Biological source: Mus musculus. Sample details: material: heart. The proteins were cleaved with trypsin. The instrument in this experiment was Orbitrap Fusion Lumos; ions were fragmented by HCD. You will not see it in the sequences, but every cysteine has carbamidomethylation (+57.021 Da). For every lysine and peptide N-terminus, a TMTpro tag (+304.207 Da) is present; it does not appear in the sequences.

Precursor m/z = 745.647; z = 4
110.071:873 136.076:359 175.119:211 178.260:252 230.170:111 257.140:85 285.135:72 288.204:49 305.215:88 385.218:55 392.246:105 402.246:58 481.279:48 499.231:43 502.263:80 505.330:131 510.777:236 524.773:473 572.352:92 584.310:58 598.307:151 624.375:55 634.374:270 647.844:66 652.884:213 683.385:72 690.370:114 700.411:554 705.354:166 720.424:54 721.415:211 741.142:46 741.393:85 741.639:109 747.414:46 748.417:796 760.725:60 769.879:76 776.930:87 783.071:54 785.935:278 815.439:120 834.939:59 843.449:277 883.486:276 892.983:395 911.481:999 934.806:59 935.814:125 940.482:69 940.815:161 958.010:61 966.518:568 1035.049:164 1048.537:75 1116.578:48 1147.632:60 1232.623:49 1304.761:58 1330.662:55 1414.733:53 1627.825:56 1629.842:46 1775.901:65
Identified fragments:
110.07	immonium H
136.08	immonium Y
175.12	y1+
257.14	int(HF-CO)
285.14	int(HF)
288.20	y2+
305.22	cleaved tag
385.22	y3-NH3+
392.25	b1+
402.25	y3+
481.28	y10+++
499.23	int(HFVD)
505.33	b2+
524.77	b6++
572.35	y5+
598.31	b7++
624.38	y8++
634.37	b3+
647.84	b8++
652.88	y9++
683.39	y6-NH3+
690.37	y15+++
700.41	y6+
705.35	b9++
720.42	a4+
721.42	y10++
741.14	p-H2O++++
741.39	p-NH3++++
741.64	p-NH3++++ iso1
748.42	b4+
760.73	b14+++
769.88	b10++
776.93	y11-H2O++
785.94	y11++
815.44	y7+
834.94	y12-NH3++
843.45	y12++
883.49	a5+
892.98	y13++
911.48	b5+
935.81	b19+++
958.01	y14-NH3++
966.52	y14++
1035.05	y15++
1048.54	b6+
1116.58	y16++
1304.76	y9+
Top hit: SLENYHFVDEHGKDQGINIR
Estimated probability: 99%
Calculated mass: 2978.5496 Da
Share of listed intensity explained: 86%
Bond coverage: 18 of 19
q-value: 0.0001
Protein: Clathrin interactor 1 (Clint1, Q99KN9)
Precursor neutral mass: 2978.559 Da